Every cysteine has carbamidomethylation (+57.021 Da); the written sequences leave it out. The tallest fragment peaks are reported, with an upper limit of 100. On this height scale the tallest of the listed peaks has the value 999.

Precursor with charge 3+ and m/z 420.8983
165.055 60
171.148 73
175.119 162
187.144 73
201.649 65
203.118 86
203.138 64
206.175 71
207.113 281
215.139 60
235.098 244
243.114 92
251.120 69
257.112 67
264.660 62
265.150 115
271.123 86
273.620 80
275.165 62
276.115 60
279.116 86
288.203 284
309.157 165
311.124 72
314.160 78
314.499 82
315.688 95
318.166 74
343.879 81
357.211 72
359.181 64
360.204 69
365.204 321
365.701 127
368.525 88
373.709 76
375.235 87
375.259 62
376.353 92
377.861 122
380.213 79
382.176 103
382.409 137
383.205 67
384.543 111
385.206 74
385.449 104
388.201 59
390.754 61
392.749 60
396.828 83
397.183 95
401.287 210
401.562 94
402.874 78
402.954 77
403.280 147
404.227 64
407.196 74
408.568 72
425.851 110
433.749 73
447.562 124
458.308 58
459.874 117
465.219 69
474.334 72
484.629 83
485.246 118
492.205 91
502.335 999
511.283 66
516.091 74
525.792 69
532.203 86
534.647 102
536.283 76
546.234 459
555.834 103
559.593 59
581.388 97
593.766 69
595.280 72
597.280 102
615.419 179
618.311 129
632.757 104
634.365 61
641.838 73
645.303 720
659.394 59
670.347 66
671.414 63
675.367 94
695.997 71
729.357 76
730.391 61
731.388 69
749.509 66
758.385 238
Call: EDTVQVSTLLR (less likely) or VTSLETVAQFR[Label:13C(6)15N(4)] (less likely)
Another sequence also explains some of the peaks.
Fragment matches, assuming the first: 502.34 is y4; 288.20 is y2; 401.29 is y3; 175.12 is y1; 671.41 is y6-NH3

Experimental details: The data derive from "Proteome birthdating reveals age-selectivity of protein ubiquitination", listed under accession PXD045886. Organism: Homo sapiens. The sample: treatment: vehicle (DMSO). Digested with trypsin. The fragmentation method was HCD, and the measurements were made on Orbitrap Fusion Lumos.